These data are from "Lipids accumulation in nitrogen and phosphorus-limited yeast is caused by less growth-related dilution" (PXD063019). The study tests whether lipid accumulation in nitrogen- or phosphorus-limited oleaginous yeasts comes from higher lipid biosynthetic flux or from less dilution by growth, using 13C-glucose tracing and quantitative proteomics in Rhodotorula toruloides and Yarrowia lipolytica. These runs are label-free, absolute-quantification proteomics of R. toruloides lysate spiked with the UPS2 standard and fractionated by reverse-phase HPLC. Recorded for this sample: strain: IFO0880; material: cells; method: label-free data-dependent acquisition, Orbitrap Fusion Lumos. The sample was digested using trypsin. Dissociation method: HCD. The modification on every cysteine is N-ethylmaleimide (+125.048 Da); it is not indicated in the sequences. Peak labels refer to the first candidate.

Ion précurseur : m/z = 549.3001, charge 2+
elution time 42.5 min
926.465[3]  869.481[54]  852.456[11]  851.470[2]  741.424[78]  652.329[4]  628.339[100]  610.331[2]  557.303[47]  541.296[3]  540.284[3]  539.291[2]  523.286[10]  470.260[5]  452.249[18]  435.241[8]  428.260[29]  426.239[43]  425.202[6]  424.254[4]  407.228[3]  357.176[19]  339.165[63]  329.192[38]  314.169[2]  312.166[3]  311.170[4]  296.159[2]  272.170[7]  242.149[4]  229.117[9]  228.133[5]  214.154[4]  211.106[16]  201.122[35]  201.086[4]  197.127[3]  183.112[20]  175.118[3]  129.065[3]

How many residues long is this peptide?
10 residues in total.

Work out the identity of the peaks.
y1 (175.118), y2 (272.170), y3 (329.192), y4 (428.260), y5 (557.303), y6 (628.339), y7 (741.424), y8 (869.481), y8²⁺ (435.241), b2 (229.117), b3 (357.176), b4 (470.260), b5 (541.296), y3-NH3 (312.166), y5-H2O (539.291), y6-H2O (610.331), y8-H2O (851.470), y8-NH3 (852.456), y8-H2O²⁺ (426.239), b2-H2O (211.106), b3-H2O (339.165), b4-H2O (452.249), b5-H2O (523.286), b6-H2O (652.329), a2 (201.122), internal-AE (201.086), internal-QL-CO (214.154), internal-VQ (228.133), internal-QL (242.149), internal-LAE-H2O (296.159), internal-LAE (314.169)

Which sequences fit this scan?
EVQLAEVGPR
Match confidence: 0.99

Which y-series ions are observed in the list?
y1, y2, y3, y4, y5, y6, y7 and y8.

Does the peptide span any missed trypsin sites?
No missed sites.

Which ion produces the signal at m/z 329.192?
Peak at m/z 329.192, assigned y3: the last 3 residues (GPR), charge 1+.

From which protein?
U3 small nucleolar ribonucleoprotein protein IMP4 (Rt10032_c05g2212, A0A511KDZ9, Rhodotorula toruloides), residues 238 to 247; it is shared, with other genes numbering 2.